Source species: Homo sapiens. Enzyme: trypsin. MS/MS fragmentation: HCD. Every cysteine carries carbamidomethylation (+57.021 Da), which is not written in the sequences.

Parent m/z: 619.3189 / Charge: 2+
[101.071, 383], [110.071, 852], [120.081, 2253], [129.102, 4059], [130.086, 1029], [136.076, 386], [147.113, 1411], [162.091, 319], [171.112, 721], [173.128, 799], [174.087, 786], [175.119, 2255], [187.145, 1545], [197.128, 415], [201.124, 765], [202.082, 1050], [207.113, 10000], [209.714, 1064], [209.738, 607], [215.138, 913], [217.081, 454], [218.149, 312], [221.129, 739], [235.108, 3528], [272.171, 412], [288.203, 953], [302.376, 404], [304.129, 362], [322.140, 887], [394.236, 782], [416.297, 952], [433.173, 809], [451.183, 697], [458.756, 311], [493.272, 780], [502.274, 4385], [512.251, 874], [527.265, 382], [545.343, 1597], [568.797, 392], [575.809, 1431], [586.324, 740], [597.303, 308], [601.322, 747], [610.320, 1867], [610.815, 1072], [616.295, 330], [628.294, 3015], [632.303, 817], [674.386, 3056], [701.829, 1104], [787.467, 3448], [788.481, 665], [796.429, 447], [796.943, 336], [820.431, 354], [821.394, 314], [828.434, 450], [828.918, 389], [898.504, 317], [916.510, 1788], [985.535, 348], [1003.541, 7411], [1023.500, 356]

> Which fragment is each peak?
imm. F (120.08), y1 (175.12), a2 (207.11), internal SE (217.08), b2 (235.11), y2 (288.20), b3-H2O (304.13), b3 (322.14), y6++ (394.24), y3 (416.30), b4-H2O (433.17), b4 (451.18), y7++ (458.76), y8-H2O++ (493.27), y8++ (502.27), y4 (545.34), y9++ (575.81), p-H2O++ (610.32), p-NH3++ (610.82), y5 (674.39), y6 (787.47), y7-H2O (898.50), y7 (916.51), y8-H2O (985.54), y8 (1003.54)

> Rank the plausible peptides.
SFSELEEKIR
Assignment confidence: good, 90%